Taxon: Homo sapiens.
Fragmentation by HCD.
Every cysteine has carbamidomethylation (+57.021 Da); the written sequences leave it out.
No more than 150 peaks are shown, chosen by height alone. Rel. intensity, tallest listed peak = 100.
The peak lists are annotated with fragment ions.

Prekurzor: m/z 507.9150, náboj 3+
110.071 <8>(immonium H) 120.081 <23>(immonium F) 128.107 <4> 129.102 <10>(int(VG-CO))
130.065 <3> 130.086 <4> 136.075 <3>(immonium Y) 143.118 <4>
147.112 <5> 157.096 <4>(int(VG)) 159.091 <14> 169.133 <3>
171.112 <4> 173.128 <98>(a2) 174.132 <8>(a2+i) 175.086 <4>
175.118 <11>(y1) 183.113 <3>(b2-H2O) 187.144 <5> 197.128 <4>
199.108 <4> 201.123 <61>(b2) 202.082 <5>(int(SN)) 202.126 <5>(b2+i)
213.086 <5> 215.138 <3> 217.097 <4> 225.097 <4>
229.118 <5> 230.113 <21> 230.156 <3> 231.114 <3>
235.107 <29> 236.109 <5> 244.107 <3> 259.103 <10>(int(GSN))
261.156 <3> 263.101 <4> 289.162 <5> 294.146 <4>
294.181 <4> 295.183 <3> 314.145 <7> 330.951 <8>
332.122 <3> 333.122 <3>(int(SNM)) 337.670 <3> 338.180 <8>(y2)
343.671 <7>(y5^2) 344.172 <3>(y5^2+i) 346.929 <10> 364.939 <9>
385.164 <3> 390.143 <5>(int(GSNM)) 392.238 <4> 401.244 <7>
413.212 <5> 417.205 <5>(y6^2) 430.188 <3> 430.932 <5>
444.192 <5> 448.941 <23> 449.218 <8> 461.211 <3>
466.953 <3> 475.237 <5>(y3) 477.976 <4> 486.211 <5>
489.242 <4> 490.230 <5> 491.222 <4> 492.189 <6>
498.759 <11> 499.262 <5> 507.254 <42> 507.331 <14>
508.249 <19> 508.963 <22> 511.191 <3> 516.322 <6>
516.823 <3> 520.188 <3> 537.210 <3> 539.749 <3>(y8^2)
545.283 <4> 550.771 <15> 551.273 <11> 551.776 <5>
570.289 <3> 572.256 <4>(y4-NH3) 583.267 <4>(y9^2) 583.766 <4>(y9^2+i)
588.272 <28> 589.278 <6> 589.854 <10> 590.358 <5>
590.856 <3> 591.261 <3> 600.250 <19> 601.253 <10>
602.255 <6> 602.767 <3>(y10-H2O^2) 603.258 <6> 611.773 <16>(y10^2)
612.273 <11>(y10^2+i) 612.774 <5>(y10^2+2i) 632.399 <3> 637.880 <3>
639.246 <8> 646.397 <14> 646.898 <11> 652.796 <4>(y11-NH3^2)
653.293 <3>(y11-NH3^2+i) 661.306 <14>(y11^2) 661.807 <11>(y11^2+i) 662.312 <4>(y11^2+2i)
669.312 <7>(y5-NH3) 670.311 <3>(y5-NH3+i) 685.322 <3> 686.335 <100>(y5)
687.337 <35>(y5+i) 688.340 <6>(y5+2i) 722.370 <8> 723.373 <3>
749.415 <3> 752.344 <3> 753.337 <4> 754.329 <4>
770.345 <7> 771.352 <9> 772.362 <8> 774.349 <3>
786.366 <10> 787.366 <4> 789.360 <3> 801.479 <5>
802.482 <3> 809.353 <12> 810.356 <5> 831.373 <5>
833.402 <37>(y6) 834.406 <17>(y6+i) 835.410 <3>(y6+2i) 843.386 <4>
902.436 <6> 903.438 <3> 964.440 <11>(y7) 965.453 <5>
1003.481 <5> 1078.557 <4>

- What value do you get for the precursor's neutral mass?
  1520.723 Da, which is the difference m/z − 1.00728 multiplied by 3.

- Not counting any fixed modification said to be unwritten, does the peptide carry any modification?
  No, there is none to report.

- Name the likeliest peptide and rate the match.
  SLVGSNMFPNHYR
Probability correct: 0.99

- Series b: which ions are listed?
  b2.